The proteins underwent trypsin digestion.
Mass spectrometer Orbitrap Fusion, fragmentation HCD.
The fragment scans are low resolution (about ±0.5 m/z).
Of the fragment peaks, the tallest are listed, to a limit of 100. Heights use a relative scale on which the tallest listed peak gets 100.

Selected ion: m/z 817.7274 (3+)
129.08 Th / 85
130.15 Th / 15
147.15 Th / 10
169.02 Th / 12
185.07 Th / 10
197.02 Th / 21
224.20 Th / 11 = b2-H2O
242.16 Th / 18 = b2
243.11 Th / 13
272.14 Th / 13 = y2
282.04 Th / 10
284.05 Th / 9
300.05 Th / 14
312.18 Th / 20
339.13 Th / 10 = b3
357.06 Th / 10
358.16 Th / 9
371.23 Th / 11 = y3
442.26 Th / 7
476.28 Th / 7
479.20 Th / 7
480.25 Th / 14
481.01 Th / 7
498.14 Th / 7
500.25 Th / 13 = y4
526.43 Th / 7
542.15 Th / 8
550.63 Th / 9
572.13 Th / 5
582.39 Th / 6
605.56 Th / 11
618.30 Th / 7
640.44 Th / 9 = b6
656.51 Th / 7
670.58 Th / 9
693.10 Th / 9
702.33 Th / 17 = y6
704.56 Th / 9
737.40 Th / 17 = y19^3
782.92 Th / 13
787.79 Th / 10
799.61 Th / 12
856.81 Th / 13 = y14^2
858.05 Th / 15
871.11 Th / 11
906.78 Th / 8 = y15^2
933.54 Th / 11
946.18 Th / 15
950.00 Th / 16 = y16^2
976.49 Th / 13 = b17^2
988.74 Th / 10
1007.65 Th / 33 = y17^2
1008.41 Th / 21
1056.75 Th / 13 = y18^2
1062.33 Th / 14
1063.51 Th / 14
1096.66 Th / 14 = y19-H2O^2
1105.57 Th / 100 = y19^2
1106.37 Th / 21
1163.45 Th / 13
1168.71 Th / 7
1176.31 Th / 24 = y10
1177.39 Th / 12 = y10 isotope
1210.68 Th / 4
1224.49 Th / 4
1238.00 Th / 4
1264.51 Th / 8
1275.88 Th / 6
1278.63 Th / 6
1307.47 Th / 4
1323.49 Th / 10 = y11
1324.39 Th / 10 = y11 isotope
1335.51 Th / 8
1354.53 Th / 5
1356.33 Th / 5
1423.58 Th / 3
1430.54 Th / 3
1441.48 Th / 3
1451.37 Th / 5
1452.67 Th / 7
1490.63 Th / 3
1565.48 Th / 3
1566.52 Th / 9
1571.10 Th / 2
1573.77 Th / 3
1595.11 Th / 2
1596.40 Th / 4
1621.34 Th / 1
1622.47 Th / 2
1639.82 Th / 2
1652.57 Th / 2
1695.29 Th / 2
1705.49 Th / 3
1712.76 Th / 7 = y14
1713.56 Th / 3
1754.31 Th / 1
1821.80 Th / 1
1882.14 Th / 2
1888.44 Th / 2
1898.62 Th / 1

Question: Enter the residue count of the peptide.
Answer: The peptide is 21 residues long.

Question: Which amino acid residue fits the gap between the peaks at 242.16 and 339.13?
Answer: The separation is 96.97, consistent with proline (P) at residue mass 97.05.

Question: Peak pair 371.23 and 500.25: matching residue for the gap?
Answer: The two peaks differ by 129.02; this matches glutamate (E), residue mass 129.04.

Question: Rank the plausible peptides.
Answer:
1. KLPVDSVFNKFDDEDSDEVPR - 99%

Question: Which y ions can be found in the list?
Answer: y2, y3, y4, y6, y10, y11, y14, y15, y16, y17, y18 and y19.

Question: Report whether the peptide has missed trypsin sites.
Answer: After K1 and K10; 2 in total.